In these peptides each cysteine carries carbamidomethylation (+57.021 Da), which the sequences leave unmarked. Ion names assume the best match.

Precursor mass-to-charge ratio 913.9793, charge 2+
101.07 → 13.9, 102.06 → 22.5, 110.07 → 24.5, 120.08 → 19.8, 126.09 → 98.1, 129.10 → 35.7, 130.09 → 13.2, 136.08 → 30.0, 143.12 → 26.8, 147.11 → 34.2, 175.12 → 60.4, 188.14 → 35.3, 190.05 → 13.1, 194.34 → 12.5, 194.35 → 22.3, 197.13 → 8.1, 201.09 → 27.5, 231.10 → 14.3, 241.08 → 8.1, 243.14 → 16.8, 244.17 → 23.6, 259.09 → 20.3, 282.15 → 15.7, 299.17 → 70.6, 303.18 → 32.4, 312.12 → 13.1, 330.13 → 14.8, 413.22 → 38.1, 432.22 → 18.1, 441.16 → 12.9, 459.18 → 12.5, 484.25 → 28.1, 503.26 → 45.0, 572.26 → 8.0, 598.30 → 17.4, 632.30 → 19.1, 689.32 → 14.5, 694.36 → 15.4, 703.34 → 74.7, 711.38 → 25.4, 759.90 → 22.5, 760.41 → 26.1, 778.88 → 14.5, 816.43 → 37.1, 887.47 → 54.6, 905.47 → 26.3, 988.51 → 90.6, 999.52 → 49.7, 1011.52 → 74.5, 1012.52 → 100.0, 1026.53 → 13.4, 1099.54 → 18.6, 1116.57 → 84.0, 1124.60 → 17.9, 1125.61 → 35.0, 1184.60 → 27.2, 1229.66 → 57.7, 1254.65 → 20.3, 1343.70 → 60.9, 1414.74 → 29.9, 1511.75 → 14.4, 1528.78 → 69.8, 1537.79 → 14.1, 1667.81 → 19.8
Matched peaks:
175.12: y1+
303.18: y2+
432.22: y3+
503.26: y4+
632.30: y5+
703.34: y6+
816.43: y7+
887.47: y8+
988.51: y9+
1116.57: y10+
1229.66: y11+
1343.70: y12+
1414.74: y13+
1528.78: y14+
299.17: b2+
413.22: b3+
484.25: b4+
598.30: b5+
711.38: b6+
1011.52: b9+
1124.60: b10+
1099.54: y10-NH3+
1511.75: y14-NH3+
282.15: b2-NH3+
694.36: b6-NH3+
143.12: a1+
905.47: prec-NH3++
201.09: int(AE)
312.12: int(EAE-H2O)
330.13: int(EAE)
101.07: Imm-Q
102.06: Imm-E
Ranking:
  [+42.0106]-KQNANLQTAIAEAEQR - 0.99
Modified residues: acetylation on the N-terminus; Molecular formula: C75H127N25O28; Theoretical neutral mass: 1825.9282 Da; Precursor error: +8.6 ppm; Share of listed intensity explained: 60%; Cleavages seen: 14 of 15; Protein: Keratin, type II cytoskeletal 2 oral (KRT76, Q01546); Protein positions: 420-435; Taxon: Homo sapiens; Neutral mass: 1825.944 Da

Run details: The sample under study is from Homo sapiens. Conditions of this sample: material: saliva; clinical group: healthy; fraction: 1. Digestion of the proteins employed trypsin. MS2 fragmentation method: HCD.